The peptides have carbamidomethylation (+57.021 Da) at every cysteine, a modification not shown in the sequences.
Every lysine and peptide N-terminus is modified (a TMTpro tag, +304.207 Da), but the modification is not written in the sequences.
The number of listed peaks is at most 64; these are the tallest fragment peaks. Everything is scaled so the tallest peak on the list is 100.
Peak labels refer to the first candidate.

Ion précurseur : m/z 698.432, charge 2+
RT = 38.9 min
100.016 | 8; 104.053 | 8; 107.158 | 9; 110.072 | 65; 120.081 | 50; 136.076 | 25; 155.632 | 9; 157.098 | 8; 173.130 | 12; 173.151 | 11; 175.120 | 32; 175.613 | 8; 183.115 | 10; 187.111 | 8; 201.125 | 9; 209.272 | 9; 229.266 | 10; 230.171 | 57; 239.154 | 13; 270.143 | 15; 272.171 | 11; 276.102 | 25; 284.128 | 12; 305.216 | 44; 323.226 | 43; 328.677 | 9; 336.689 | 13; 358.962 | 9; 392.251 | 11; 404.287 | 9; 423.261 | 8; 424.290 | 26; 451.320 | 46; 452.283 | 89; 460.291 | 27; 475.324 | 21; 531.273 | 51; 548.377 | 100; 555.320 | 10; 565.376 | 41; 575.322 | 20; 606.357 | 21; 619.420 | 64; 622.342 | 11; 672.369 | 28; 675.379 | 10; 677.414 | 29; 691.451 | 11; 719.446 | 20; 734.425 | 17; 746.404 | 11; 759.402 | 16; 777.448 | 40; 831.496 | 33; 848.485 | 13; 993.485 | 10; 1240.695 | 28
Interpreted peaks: [(120.08, "imm(F)"), (284.13, "int PGE"), (305.22, "whole tag"), (451.32, "y1"), (548.38, "y2"), (565.38, "b2"), (677.41, "y3"), (691.45, "a4"), (719.45, "b4"), (734.43, "y4"), (831.50, "y5"), (848.49, "b5")]
Peptide call: LFPGEPK, 0.90; alternatively FLPGEPK, 0.05
The order of two neighbouring residues is in doubt.
Formula: C54[13C]14H108N10[15N]4O16
Monoisotopic mass: 1394.8419 Da
Backbone bonds with an ion: 5 of 6
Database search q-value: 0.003

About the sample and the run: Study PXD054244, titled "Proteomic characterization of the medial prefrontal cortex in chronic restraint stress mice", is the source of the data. The specimen is from Mus musculus. Sample details: material: medial prefrontal cortex. Proteolytic enzyme: trypsin. MS used: Orbitrap Fusion Lumos.